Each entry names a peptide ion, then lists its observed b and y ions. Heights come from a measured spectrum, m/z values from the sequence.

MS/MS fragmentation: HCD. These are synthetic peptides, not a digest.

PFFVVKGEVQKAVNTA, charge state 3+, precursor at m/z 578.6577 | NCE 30
191.103	400	y2
245.128	999	b2
305.146	120	y3
388.229	20	b7²⁺
392.197	390	b3
404.214	30	y4
452.750	60	b8²⁺
475.251	20	y5
480.261	30	y9²⁺
491.265	320	b4
502.284	40	b9²⁺
566.313	40	b10²⁺
572.820	220	y11²⁺
590.334	160	b5
603.346	130	y6
622.354	200	y12²⁺
630.361	50	b11²⁺
665.880	180	b12²⁺
671.888	220	y13²⁺
715.414	190	b13²⁺
731.405	140	y7
745.422	989	y14²⁺
772.435	100	b14²⁺
775.450	60	b7
818.956	390	y15²⁺
830.473	80	y8
959.516	30	y9
1003.561	50	b9
1016.537	230	y10
1131.620	50	b10
1144.632	70	y11

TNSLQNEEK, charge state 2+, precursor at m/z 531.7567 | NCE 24
147.113	150	y1
216.098	619	b2
276.155	100	y2
303.130	120	b3
405.198	20	y3
424.211	40	y7²⁺
481.233	150	y8²⁺
519.241	230	y4
647.299	420	y5
760.384	270	y6
847.416	999	y7
961.458	70	y8

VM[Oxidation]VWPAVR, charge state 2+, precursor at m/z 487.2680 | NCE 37
175.119	290	y1
247.111	679	b2
274.187	40	y2
345.224	50	y3
346.180	120	b3
442.277	999	y4
628.357	719	y5
727.425	969	y6
874.460	30	y7

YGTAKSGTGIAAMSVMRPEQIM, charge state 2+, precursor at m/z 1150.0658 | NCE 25
936.479	500	b10
953.981	250	y18²⁺
1018.998	250	b20²⁺
1075.540	999	b21²⁺
1090.538	250	y9
1363.653	500	y12
1778.860	250	y17

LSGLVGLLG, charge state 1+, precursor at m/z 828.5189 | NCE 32
189.123	190	y2
201.123	110	b2
258.145	959	b3
302.207	30	y3
371.229	729	b4
458.297	80	y5
470.297	320	b5
527.319	999	b6
640.403	759	b7
753.487	150	b8

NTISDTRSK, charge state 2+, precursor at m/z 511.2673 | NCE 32
147.113	20	y1
216.098	410	b2
234.145	20	y2
329.182	70	b3
347.180	20	y6²⁺
390.246	20	y3
403.722	120	y7²⁺
416.214	10	b4
454.246	120	y8²⁺
491.294	410	y4
606.321	130	y5
693.353	999	y6
806.437	589	y7
907.484	30	y8

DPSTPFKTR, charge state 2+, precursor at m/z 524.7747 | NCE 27
175.119	20	y1
213.087	40	b2
276.167	20	y2
300.119	40	b3
324.695	50	y5²⁺
375.219	50	y6²⁺
401.167	30	b4
418.735	50	y7²⁺
467.261	999	y8²⁺
551.330	20	y4
648.383	440	y5
749.430	90	y6
836.462	120	y7

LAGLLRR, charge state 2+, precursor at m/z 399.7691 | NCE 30
175.119	999	y1
185.128	350	b2
242.150	240	b3
307.708	280	y5²⁺
331.220	30	y2
343.227	639	y6²⁺
355.234	30	b4
444.304	130	y3
614.410	310	y5
624.419	240	b6
685.447	270	y6

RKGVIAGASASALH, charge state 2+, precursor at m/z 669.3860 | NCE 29
156.077	999	y1
269.161	190	y2
340.198	40	y3
420.756	20	b9²⁺
427.230	30	y4
441.293	10	b4
456.275	30	b10²⁺
498.267	20	y5
499.791	40	b11²⁺
535.309	90	b12²⁺
554.377	30	b5
585.299	20	y6
591.851	70	b13²⁺
625.414	20	b6
713.358	20	y8
753.473	30	b8
784.395	20	y9
840.505	20	b9
897.479	10	y10
911.542	30	b10
998.574	40	b11
1069.611	220	b12
1181.664	10	y13
1182.695	589	b13